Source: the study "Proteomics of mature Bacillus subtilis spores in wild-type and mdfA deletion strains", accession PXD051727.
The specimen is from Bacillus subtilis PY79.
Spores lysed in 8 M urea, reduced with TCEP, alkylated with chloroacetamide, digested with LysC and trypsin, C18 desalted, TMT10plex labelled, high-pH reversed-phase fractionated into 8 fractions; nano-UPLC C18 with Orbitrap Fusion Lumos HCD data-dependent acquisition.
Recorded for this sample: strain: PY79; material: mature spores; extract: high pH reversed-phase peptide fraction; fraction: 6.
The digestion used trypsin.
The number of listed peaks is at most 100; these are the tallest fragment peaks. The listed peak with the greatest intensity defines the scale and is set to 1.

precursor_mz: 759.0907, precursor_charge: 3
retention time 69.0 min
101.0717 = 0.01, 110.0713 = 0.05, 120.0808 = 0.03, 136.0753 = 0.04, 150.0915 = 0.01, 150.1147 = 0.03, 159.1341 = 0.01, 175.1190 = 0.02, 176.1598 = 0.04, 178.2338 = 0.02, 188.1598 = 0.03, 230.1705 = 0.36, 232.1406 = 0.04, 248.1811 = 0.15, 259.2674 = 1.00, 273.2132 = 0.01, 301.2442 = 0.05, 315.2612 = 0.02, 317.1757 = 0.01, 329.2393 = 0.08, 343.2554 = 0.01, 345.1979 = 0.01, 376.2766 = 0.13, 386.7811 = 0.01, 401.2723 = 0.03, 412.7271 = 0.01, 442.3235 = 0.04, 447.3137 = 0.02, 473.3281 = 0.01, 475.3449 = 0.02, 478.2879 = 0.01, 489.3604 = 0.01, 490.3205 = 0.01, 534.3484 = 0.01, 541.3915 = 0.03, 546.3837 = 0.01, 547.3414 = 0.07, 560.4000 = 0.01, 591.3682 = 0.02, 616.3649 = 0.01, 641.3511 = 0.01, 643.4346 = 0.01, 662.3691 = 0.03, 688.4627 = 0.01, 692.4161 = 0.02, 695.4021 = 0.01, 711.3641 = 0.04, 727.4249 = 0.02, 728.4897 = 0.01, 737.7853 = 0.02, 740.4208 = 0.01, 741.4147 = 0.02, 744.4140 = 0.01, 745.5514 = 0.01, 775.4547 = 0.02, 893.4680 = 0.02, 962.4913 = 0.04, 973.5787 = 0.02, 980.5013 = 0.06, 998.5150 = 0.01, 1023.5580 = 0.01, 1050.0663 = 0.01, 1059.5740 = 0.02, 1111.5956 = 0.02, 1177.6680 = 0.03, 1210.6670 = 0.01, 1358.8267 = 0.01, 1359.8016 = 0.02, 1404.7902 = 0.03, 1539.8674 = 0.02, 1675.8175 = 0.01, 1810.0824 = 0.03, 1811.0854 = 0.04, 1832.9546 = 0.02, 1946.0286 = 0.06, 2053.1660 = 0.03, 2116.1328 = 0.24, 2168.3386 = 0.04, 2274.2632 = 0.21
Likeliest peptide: (+229.16)-HQTDLSSLVILM(+15.99)TGGTK(+229.16)
Estimated confidence: fairly confident
Chemical formula: C93[13C]8H173N23[15N]2O31S | Calculated monoisotopic mass: 2274.2659 Da | Mass error: -6.9 ppm | Share of listed intensity explained: 21% | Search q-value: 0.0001 | Protein match: Putative acyl--CoA ligase YdaB (ydaB, P96575) | Protein positions: 267-283 | Organism: Bacillus subtilis | Neutral mass: 2274.250 Da
Peaks accounted for: 376.2766 (y1); 534.3484 (y3); 591.3682 (y4); 692.4161 (y5); 711.3641 (b4); 412.7271 (b5²⁺); 998.5150 (b7); 1111.5956 (b8); 1210.6670 (b9); 775.4547 (y6-CH4SO); 893.4680 (b6-H2O); 980.5013 (b7-H2O); 101.0717 (immonium Q); 110.0713 (immonium H); 230.1705 (whole tag)